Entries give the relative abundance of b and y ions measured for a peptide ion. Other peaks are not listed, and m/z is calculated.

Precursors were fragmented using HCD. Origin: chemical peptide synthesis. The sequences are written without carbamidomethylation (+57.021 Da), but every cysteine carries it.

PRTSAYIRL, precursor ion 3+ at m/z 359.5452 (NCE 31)
127.58;2 = b2²⁺,
132.10;2 = y1,
178.11;5 = b3²⁺,
221.62;10 = b4²⁺,
254.16;24 = b2,
282.68;2 = y4²⁺,
288.20;82 = y2,
355.21;8 = b3,
401.29;100 = y3,
412.24;4 = y7²⁺,
442.24;47 = b4,
490.29;6 = y8²⁺,
513.28;52 = b5,
564.35;71 = y4,
635.39;13 = y5,
676.34;6 = b6,
722.42;4 = y6

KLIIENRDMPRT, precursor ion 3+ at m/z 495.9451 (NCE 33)
120.07;6 = y1,
242.19;5 = b2,
355.27;4 = b3,
373.22;5 = y3,
445.22;19 = y7²⁺,
504.26;18 = y4,
509.74;7 = y8²⁺,
566.28;29 = y9²⁺,
619.29;3 = y5,
622.82;100 = y10²⁺,
679.37;84 = y11²⁺

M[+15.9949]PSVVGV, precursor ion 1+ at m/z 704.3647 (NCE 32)
118.09;2 = y1,
175.11;7 = y2,
245.10;100 = b2,
274.18;17 = y3,
332.13;31 = b3,
373.24;5 = y4,
431.20;60 = b4,
530.26;51 = b5,
557.33;9 = y6,
587.29;11 = b6

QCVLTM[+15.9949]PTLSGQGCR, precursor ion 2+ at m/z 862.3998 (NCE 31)
175.12;4 = y1,
289.10;20 = b2,
388.16;18 = b3,
392.17;4 = y3,
488.24;4 = y9²⁺,
501.25;4 = b4,
520.23;1 = y4,
561.76;1 = y10²⁺,
577.25;8 = y5,
602.30;1 = b5,
664.28;16 = y6,
749.33;1 = b6,
777.37;8 = y7,
878.41;4 = y8,
975.47;100 = y9,
1122.50;13 = y10,
1223.55;15 = y11,
1336.63;6 = y12,
1435.70;3 = y13

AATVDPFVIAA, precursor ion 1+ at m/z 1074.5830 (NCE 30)
244.13;33 = b3,
343.20;14 = b4,
458.22;43 = b5,
617.37;31 = y6,
702.35;64 = b7,
801.41;100 = b8,
914.50;20 = b9

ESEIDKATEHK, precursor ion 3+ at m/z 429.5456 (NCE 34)
147.11;37 = y1,
217.08;27 = b2,
257.63;3 = y4²⁺,
284.17;60 = y2,
293.15;2 = y5²⁺,
357.20;36 = y6²⁺,
413.21;18 = y3,
414.71;41 = y7²⁺,
471.26;32 = y8²⁺,
514.26;48 = y4,
535.78;11 = y9²⁺,
579.29;9 = y10²⁺,
585.30;100 = y5,
713.39;24 = y6,
828.42;39 = y7,
941.51;3 = y8

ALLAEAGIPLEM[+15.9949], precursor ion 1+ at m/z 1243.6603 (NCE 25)
295.10;4 = y2,
369.25;1 = b4,
498.29;3 = b5,
505.23;100 = y4,
569.33;3 = b6,
618.32;3 = y5,
626.35;25 = b7,
675.34;2 = y6,
739.43;13 = b8,
746.38;2 = y7

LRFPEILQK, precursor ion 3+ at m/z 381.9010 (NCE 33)
147.11;16 = y1,
194.63;1 = y3²⁺,
209.13;4 = b3²⁺,
257.66;2 = b4²⁺,
270.19;58 = b2,
275.17;20 = y2,
322.18;2 = b5²⁺,
364.22;1 = y6²⁺,
388.26;38 = y3,
417.26;100 = b3,
501.34;16 = y4,
514.31;1 = b4,
630.38;3 = y5,
643.36;61 = b5,
756.44;5 = b6